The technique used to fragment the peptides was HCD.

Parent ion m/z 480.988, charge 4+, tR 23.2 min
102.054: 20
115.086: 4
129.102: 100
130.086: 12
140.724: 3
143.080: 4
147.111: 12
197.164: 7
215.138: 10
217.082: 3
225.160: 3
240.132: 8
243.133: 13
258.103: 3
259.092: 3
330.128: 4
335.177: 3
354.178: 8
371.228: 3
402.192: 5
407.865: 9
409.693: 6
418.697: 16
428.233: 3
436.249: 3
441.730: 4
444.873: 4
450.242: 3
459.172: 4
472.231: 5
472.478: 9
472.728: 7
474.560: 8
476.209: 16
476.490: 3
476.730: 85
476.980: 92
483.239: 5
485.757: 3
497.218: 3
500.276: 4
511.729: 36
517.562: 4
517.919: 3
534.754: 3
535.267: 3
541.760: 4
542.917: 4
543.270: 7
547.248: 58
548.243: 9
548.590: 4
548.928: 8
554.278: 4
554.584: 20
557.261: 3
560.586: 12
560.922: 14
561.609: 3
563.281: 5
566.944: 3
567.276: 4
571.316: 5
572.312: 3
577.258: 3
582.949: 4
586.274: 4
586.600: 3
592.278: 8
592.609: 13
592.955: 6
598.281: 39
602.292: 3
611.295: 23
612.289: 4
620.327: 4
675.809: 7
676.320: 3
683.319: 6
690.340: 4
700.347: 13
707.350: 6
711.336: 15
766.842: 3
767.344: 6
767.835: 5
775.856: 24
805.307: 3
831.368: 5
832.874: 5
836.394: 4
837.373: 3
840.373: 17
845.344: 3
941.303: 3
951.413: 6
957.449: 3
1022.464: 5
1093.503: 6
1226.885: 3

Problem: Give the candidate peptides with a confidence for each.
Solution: KLEEAEKAADESERGMK, 99%

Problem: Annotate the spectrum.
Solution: 102.054 = imm(E), 115.086 = AA-CO internal, 129.102 = y1-H2O, 130.086 = y1-NH3, 143.080 = AA internal, 147.111 = y1, 215.138 = LE-CO internal, 217.082 = ES internal, 225.160 = b2-NH3, 243.133 = LE internal, 259.092 = EE internal, 330.128 = EEA internal, 335.177 = y3, 354.178 = y6²⁺, 371.228 = b3, 407.865 = y11³⁺, 409.693 = y7-H2O²⁺, 418.697 = y7²⁺, 441.730 = b8-NH3²⁺, 450.242 = b8²⁺, 459.172 = EEAE internal, 474.560 = y13³⁺, 476.209 = y8²⁺, 476.490 = precursor-H2O⁴⁺, 476.730 = precursor-NH3⁴⁺, 476.980 = precursor-NH3⁴⁺ M+1, 483.239 = b4-NH3, 485.757 = b9²⁺, 500.276 = b4, 511.729 = y9²⁺, 517.562 = y14³⁺, 534.754 = b10-NH3²⁺, 543.270 = b10²⁺, 547.248 = y10²⁺, 548.590 = b15³⁺, 554.278 = b5-NH3, 560.586 = y15³⁺, 560.922 = y15³⁺ M+1, 571.316 = b5, 592.278 = b16³⁺, 592.609 = b16³⁺ M+1, 598.281 = y16³⁺, 602.292 = y11-H2O²⁺, 611.295 = y11²⁺, 620.327 = y5, 675.809 = y12²⁺, 683.319 = b6-NH3, 700.347 = b6, 707.350 = y6, 711.336 = y13²⁺, 766.842 = y14-H2O²⁺, 767.344 = y14-NH3²⁺, 775.856 = y14²⁺, 831.368 = y15-H2O²⁺, 836.394 = y7, 840.373 = y15²⁺, 951.413 = y8, 1022.464 = y9, 1093.503 = y10